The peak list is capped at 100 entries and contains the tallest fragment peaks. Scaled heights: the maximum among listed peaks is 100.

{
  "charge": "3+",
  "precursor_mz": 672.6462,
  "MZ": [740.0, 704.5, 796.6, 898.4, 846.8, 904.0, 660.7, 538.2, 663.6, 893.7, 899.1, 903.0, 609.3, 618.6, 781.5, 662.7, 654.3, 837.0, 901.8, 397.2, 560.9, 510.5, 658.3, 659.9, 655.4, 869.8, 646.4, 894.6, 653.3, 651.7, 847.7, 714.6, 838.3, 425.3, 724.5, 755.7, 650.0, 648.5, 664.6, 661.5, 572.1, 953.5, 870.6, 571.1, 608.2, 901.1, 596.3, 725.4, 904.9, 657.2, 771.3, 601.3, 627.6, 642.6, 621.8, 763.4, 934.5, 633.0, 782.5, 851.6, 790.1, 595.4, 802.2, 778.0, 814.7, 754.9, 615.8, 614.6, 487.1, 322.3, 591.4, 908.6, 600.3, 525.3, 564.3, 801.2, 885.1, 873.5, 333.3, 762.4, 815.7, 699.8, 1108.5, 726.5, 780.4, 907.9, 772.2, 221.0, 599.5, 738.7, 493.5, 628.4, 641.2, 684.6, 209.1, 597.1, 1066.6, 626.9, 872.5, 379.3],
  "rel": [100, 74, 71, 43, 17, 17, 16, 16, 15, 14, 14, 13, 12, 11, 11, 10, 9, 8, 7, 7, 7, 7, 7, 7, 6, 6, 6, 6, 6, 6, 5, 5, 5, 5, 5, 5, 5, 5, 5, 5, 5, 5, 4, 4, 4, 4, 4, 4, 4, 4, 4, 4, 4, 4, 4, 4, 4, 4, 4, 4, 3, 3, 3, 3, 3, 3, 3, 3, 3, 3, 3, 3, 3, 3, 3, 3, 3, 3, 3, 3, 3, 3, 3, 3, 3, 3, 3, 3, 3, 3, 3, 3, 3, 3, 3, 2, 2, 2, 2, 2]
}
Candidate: GYGFIAGDN[+0.9840]GNQYFVHQK (very likely); else GYGFIAGDNGN[+0.9840]QYFVHQK (long shot)
Modifications: deamidation on N9
Formula: C92H126N24O28
Calculated mass: 2014.9173 Da
Intensity explained: 45%
Observed mass: 2014.917 Da
Peaks accounted for for the first candidate: b2 (221.0), b4 (425.3), b5 (538.2), b6 (609.3), y10 2+ (618.6), y5 (658.3), y12 2+ (704.5), y13 2+ (740.0), b8 (781.5), b8 13C (782.5), y14 2+ (796.6), y16 2+ (898.4), b10 (953.5)

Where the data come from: Species listed for the study: Bathymodiolus thermophilus and Bathymodiolus azoricus. Sample conditions: material: gill tissue. Digestion: trypsin. MS2 resolution: low (0.5 m/z tolerance).